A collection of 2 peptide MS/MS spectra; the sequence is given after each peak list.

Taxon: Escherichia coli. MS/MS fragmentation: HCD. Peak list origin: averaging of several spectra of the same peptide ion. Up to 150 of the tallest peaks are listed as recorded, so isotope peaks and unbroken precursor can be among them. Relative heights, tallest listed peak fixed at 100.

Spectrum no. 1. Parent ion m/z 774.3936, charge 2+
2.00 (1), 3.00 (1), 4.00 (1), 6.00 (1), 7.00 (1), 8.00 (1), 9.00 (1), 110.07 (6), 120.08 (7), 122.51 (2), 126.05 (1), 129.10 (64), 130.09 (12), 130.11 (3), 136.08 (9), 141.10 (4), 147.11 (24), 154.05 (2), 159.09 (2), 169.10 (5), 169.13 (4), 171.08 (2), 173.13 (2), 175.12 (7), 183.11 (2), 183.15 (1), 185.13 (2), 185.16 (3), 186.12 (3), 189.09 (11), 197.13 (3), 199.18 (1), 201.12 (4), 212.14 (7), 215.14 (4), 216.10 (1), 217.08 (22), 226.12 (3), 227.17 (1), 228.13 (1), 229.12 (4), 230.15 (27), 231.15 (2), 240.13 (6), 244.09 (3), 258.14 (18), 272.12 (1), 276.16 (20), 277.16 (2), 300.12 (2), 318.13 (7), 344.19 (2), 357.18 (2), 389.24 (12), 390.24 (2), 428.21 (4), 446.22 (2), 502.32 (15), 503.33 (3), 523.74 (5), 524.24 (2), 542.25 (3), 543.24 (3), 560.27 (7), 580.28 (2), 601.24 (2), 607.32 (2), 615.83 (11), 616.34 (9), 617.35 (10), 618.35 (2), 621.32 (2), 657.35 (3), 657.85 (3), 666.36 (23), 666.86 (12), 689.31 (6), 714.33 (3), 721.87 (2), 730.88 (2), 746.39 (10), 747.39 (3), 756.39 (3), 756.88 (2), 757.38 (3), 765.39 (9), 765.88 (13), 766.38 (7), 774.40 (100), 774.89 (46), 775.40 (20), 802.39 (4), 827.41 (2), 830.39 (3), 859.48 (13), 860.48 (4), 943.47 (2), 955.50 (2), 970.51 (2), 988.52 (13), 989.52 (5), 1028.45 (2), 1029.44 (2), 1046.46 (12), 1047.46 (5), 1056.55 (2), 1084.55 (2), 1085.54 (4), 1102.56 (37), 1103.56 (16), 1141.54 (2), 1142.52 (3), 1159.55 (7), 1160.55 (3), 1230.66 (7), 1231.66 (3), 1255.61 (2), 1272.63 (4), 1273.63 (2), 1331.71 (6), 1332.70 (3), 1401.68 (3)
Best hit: SETKNELEDLLEK
ID confidence: 99%
Elemental formula: C65H110N16O27; Protein match: Protein SseB (sseB, P0AFZ1); Order not fixed by the main ion series: none
Ion assignments: 774.40 p²⁺, 129.10 y1-H2O, 774.89 p²⁺ isotope, 1102.56 y9, 230.15 internal-TK, 147.11 y1, 666.36 y11²⁺, 217.08 b2, 276.16 y2, 775.40 p²⁺ 2nd isotope, 258.14 y2-H2O, 1103.56 y9 isotope, 502.32 y4, 765.88 p-NH3²⁺, 859.48 y7, 988.52 y8, 389.24 y3, 666.86 y11²⁺ isotope, 1046.46 b9, 130.09 y1-NH3, 189.09 a2, 615.83 y10²⁺, 746.39 y6, 617.35 y5, 616.34 y10²⁺ isotope, 765.39 p-H2O²⁺, 1159.55 b10, 212.14 internal-TK-H2O, 560.27 b5, 766.38 p-NH3²⁺ isotope, 318.13 b3, 1230.66 y10, 689.31 b6, 1331.71 y11, 523.74 b9²⁺, 989.52 y8 isotope, 1047.46 b9 isotope, 1272.63 b11, 860.48 y7 isotope, 428.21 b4-H2O, 201.12 internal-DL-CO, 1085.54 y9-NH3, 229.12 internal-DL, 802.39 b7, 747.39 y6 isotope, 1160.55 b10 isotope, 543.24 b5-NH3, 657.85 y11-NH3²⁺, 1231.66 y10 isotope, 657.35 y11-H2O²⁺, 1401.68 b12, 1332.70 y11 isotope, 244.09 internal-NE, 130.11 y1-H2O isotope, 542.25 b5-H2O, 1142.52 b10-NH3, 503.33 y4 isotope, 970.51 y8-H2O, 1084.55 y9-H2O, 1141.54 b10-H2O, 357.18 internal-NEL, 524.24 b9²⁺ isotope, 446.22 b4, 1273.63 b11 isotope, 618.35 y5 isotope, 1029.44 b9-NH3, 277.16 y2 isotope, 607.32 y10-NH3²⁺, 231.15 internal-TK isotope, 344.19 internal-TKN, 721.87 y12-H2O²⁺, 1255.61 b11-NH3, 730.88 y12²⁺, 1028.45 b9-H2O, 390.24 y3 isotope, 300.12 b3-H2O, 580.28 b10²⁺, 227.17 internal-LL, 216.10 internal-NE-CO, 199.18 internal-LL-CO

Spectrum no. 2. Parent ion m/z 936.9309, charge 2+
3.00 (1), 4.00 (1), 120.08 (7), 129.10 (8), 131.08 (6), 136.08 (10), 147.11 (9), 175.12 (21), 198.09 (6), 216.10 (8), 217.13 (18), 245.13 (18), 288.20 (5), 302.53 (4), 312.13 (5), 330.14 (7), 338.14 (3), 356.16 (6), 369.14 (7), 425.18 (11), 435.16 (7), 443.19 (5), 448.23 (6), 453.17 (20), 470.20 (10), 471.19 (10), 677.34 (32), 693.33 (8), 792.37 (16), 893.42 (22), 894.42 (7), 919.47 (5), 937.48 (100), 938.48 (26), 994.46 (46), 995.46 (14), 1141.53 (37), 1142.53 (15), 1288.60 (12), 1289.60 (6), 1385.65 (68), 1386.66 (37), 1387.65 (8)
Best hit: SAGTGNPFFTTDSAAC(cam)LR
ID confidence: 99%
Elemental formula: C79H121N23O28S; Protein match: Uridylate kinase (pyrH, P0A7E9); Order not fixed by the main ion series: S1-G3, T4-N6, S13-A15
Ion assignments: 1385.65 y12, 994.46 y9, 1386.66 y12 isotope, 1141.53 y10, 677.34 y6, 893.42 y8, 175.12 y1, 217.13 internal-PF-CO, 245.13 internal-PF, 792.37 y7, 1142.53 y10 isotope, 995.46 y9 isotope, 1288.60 y11, 470.20 b6-H2O, 471.19 b6-NH3, 1387.65 y12 2nd isotope, 693.33 y12²⁺, 216.10 b3, 120.08 immonium F, 894.42 y8 isotope, 330.14 internal-GTGN, 448.23 y3, 356.16 b5-H2O, 131.08 a2, 1289.60 y11 isotope, 198.09 b3-H2O, 288.20 y2